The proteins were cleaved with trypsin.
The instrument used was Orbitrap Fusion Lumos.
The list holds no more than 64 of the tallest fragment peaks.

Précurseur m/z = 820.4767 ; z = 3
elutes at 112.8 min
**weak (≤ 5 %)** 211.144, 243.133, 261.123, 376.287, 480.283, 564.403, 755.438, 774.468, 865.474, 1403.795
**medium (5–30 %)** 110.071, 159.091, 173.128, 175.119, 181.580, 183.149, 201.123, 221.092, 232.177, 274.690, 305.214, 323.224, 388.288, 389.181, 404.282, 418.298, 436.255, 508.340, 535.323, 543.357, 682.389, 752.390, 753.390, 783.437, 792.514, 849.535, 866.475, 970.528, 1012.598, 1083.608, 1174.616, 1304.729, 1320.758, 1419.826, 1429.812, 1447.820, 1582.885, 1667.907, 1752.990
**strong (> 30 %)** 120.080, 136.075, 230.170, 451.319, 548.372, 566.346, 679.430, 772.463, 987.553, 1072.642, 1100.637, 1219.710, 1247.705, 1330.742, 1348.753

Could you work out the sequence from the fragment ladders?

Precursor m/z 820.4767 at 3+ works out to 2458.408 Da neutral mass.

y ions: C-terminus first, starting mass water plus a proton (19.018):
y1 451.319: +432.301 = K(+304.21)
y2 566.346: +115.027 = D
y3 679.430: +113.084 = L/I
y4 792.514: +113.084 = L/I
y5 849.535: +57.021 = G
y6 1012.598: +163.063 = Y
Last y -> MH+ (whole peptide): 1446.82 = an unresolved gap

b series, reading in from the N-terminus, initial value a proton (1.007):
b1 404.282: +403.275 = V with the terminal +304.21
b ion 772.463: +368.181 = an unresolved gap
b ion 987.553: +215.090 = tentatively N + T, or Q + S, order unknown
b ion 1100.637: +113.084 = L/I
b ion 1247.705: +147.068 = F
b ion 1348.753: +101.048 = T
b ion 1447.820: +99.067 = V
b ion 1667.907: +220.087 = tentatively G + Y, order unknown

The steps fix [+304.2071]-V<368.181><215.090>LFTVYGLLDK[+304.2071], where a mass stands for residues that they leave open. I and L are not distinguished.

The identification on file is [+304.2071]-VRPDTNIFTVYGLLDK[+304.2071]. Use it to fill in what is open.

368.181: RPD, 368.181 by calculation
215.090: TN, 215.091 by calculation
The peptide's calculated mass is 2458.408 Da.

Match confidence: confident
Labelled peaks:
| m/z | ion |
|---|---|
| 120.080 | F immonium |
| 136.075 | Y immonium |
| 173.128 | TV-CO internal |
| 201.123 | TV internal |
| 221.092 | YG internal |
| 305.214 | cleaved tag |
| 376.287 | a(1)+ |
| 404.282 | b(1)+ |
| 451.319 | y(1)+ |
| 543.357 | b(2)-NH3+ |
| 566.346 | y(2)+ |
| 679.430 | y(3)+ |
| 755.438 | b(4)-NH3+ |
| 772.463 | b(4)+ |
| 792.514 | y(4)+ |
| 849.535 | y(5)+ |
| 970.528 | b(6)-NH3+ |
| 987.553 | b(6)+ |
| 1012.598 | y(6)+ |
| 1072.642 | a(7)+ |
| 1083.608 | b(7)-NH3+ |
| 1100.637 | b(7)+ |
| 1219.710 | a(8)+ |
| 1247.705 | b(8)+ |
| 1320.758 | a(9)+ |
| 1330.742 | b(9)-H2O+ |
| 1348.753 | b(9)+ |
| 1419.826 | a(10)+ |
| 1429.812 | b(10)-H2O+ |
| 1447.820 | b(10)+ |
| 1667.907 | b(12)+ |